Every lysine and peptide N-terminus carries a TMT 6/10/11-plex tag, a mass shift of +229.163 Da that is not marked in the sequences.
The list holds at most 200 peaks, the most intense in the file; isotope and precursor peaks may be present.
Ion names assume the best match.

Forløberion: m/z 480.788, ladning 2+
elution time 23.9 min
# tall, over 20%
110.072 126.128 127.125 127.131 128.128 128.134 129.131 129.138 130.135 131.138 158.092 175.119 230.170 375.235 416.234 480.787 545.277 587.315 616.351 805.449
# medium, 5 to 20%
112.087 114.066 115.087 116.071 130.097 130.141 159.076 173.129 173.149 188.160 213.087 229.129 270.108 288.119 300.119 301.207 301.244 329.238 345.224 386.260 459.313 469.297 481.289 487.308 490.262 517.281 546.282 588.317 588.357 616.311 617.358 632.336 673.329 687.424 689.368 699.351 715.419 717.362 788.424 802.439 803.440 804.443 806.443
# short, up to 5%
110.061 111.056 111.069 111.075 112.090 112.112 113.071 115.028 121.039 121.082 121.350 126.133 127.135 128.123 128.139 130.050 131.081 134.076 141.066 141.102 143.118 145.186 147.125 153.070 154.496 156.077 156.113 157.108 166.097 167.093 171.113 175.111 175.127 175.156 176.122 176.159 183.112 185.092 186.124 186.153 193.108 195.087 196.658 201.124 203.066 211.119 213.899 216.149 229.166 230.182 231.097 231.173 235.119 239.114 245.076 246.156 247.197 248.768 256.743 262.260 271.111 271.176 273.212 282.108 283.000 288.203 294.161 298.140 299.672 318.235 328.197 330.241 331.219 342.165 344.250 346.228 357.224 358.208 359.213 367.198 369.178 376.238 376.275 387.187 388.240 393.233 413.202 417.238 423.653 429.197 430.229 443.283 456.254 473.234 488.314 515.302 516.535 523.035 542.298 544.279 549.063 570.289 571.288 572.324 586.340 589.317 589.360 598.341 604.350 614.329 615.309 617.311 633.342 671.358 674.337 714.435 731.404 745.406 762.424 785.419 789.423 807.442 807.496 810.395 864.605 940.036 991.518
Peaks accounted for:
* 175.12 = y1
* 246.16 = y2
* 345.22 = y3
* 632.34 = y6
* 329.24 = b1
* 386.26 = b2
* 487.31 = b3
* 616.35 = b4
* 715.42 = b5
* 157.11 = y1-H2O
* 158.09 = y1-NH3
* 229.13 = y2-NH3
* 328.20 = y3-NH3
* 456.25 = y4-H2O
* 614.33 = y6-H2O
* 615.31 = y6-NH3
* 469.30 = b3-H2O
* 598.34 = b4-H2O
* 301.24 = a1
* 459.31 = a3
* 588.36 = a4
* 687.42 = a5
* 480.79 = precursor^2+
* 270.11 = int. GTE-H2O
* 288.12 = int. GTE
* 387.19 = int. GTEV
* 112.09 = R-NH3 immonium
* 230.17 = cleaved tag
* 126.13 = reporter
* 126.13 = reporter
* 127.13 = reporter
* 127.13 = reporter
* 127.14 = reporter
* 128.12 = reporter
* 128.13 = reporter
* 128.13 = reporter
* 128.14 = reporter
* 129.13 = reporter
* 129.14 = reporter
* 130.14 = reporter
* 130.14 = reporter
* 131.14 = reporter
* 176.12 = y1 M+1
* 231.17 = cleaved tag M+1
* 271.11 = int. GTE-H2O M+1
* 330.24 = b1 M+1
* 346.23 = y3 M+1
* 481.29 = precursor^2+ M+1
* 488.31 = b3 M+1
* 589.36 = a4 M+1
* 617.36 = b4 M+1
* 633.34 = y6 M+1
Sequence: VGTEVAR - very high
Elemental formula: C38[13C]4H74N11[15N]O13; Backbone bonds with an ion: 6 of 6; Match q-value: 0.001; Observed mass: 959.561 Da; Residues the ladder does not order: none

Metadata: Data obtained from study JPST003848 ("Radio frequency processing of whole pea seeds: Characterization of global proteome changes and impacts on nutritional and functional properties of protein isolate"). Organism: Lathyrus oleraceus subsp. oleraceus. Recorded for this sample: material: seed protein isolate. Proteolysis: trypsin. The peptide ions were fragmented by HCD; the mass spectrometer was Q Exactive.